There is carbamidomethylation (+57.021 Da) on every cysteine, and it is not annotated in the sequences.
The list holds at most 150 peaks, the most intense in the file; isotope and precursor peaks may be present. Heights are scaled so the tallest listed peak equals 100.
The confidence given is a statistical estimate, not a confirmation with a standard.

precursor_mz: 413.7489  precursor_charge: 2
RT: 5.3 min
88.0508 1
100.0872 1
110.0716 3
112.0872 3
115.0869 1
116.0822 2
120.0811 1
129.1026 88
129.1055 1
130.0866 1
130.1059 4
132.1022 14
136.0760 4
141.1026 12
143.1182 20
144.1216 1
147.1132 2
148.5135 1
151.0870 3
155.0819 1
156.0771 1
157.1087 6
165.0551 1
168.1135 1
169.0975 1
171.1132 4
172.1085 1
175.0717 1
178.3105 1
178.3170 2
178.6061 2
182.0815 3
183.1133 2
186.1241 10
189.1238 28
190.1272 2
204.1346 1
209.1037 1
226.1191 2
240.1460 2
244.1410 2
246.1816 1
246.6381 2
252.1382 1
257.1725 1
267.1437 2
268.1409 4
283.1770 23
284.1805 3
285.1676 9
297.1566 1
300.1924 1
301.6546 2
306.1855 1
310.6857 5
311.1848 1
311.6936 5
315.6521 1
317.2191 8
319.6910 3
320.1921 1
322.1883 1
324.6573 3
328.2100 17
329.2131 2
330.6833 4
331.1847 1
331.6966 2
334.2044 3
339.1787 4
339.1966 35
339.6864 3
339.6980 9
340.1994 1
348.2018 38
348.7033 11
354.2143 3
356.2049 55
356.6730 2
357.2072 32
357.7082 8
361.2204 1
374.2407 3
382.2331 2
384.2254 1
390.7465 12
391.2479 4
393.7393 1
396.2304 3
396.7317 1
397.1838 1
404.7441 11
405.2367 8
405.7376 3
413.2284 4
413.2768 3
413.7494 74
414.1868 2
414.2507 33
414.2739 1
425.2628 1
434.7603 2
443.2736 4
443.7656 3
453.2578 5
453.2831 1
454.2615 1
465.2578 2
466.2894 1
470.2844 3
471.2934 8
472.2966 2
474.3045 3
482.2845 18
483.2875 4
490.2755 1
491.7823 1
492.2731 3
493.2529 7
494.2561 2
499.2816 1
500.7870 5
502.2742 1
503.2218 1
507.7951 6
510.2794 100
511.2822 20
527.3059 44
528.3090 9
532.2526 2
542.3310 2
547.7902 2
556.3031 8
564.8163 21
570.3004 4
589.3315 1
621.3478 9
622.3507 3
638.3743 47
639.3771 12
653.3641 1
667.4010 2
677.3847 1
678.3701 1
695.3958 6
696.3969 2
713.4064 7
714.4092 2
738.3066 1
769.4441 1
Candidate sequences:
1) RQAPGKGL (99%)
Formula: C35H63N13O10 | Precursor error: +1.4 ppm | Bond coverage: 6 of 7 | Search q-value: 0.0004 | Neutral mass: 825.483 Da | Specificity: one end was not made by the enzyme
Assignments:
immonium R-NH3	112.09
y1	132.10
internal AP-CO	141.10
internal PG	155.08
internal AP	169.10
y2-H2O	171.11
internal GK	186.12
y2	189.12
y2 isotope	190.13
internal APG	226.12
b5-H2O++	246.64
a2	257.17
b2-NH3	268.14
internal PGK	283.18
internal PGK isotope	284.18
b2	285.17
internal QAP	297.16
y3-NH3	300.19
b6-H2O++	310.69
b6-H2O++ isotope	311.18
y3	317.22
b6++	319.69
b6++ isotope	320.19
a3	328.21
a3 isotope	329.21
b3-NH3	339.18
b7-H2O++	339.20
b7-NH3++	339.69
b7-H2O++ isotope	339.70
internal PGKG	340.20
b7++	348.20
b7++ isotope	348.70
internal APGK	354.21
b3	356.20
y4	374.24
precursor-H2O++	404.74
precursor-NH3++	405.24
precursor-NH3++ isotope	405.74
precursor++	413.75
precursor++ isotope	414.25
a4	425.26
b4	453.26
b4 isotope	454.26
y5	471.29
y5 isotope	472.30
a5	482.28
a5 isotope	483.29
b5-H2O	492.27
b5-NH3	493.25
b5-NH3 isotope	494.26
b5	510.28
b5 isotope	511.28
y6	542.33
b6-NH3	621.35
b6-NH3 isotope	622.35
b6	638.37
b6 isotope	639.38
y7-NH3	653.36
a7	667.40
b7-H2O	677.38
b7-NH3	678.37
b7	695.40
b7 isotope	696.40

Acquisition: The sample was obtained from Homo sapiens. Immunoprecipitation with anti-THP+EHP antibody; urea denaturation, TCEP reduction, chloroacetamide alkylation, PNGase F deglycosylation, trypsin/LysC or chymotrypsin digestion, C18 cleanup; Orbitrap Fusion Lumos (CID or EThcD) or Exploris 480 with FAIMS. Sample details: method: Orbitrap Fusion Lumos, chymotrypsin digest, EThcD. The digesting enzyme was chymotrypsin. Note that fragmentation was by HCD.